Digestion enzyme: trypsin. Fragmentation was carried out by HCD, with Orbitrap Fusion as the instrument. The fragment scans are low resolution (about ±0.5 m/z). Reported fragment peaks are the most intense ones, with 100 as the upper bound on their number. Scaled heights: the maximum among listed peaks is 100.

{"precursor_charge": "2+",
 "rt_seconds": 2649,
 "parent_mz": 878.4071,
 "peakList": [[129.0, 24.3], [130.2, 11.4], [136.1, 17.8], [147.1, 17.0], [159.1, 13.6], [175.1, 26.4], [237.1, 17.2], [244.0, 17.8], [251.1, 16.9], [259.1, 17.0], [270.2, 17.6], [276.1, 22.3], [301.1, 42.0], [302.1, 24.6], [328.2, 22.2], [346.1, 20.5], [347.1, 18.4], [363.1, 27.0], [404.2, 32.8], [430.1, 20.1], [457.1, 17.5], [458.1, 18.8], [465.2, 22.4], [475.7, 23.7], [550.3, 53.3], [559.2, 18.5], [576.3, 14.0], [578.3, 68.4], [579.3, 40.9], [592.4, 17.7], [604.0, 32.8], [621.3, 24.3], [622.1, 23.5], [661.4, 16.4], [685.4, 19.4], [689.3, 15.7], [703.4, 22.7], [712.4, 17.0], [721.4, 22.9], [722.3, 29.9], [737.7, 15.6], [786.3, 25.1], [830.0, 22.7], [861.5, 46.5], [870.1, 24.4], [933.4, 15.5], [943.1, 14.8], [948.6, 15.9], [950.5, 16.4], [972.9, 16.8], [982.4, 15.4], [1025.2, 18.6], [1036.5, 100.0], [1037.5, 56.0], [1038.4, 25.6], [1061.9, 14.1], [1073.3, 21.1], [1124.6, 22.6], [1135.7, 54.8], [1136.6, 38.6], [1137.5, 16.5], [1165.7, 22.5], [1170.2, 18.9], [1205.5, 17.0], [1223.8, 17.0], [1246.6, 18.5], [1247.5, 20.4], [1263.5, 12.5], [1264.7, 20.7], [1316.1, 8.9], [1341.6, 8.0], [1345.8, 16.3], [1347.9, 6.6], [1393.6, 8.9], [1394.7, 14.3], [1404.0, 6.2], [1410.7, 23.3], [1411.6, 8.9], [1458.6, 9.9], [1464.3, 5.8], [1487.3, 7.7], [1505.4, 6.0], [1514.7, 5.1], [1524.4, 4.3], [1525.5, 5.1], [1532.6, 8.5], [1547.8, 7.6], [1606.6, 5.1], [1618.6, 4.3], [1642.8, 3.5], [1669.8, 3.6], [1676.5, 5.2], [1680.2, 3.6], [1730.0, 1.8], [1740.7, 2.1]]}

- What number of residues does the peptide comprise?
  It has 17 residues.

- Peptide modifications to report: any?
  None to report.

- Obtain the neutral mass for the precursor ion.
  Computed: 1754.800 Da. Method: (m/z − 1.00728) × 2.

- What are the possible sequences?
  SSGNFQVSDLTSEDAAK
Conf.: 99%

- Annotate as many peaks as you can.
  404.2,y4+
721.4,y7+
1036.5,y10+
1135.7,y11+
1263.5,y12+
1410.7,y13+
175.1,b2+
346.1,b4+
621.3,b6+
129.0,y1-H2O+
1246.6,y12-NH3+
328.2,b4-H2O+
1205.5,b12-H2O+
465.2,a5+
147.1,a2+ or y1+
703.4,b7-NH3+ or y7-H2O+
1037.5,y10+ M+1
1411.6,y13+ M+1

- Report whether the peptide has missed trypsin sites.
  None present.

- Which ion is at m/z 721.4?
  The peak at m/z 721.4 comes from y7+, that is, the last 7 residues (TSEDAAK), charge 1+.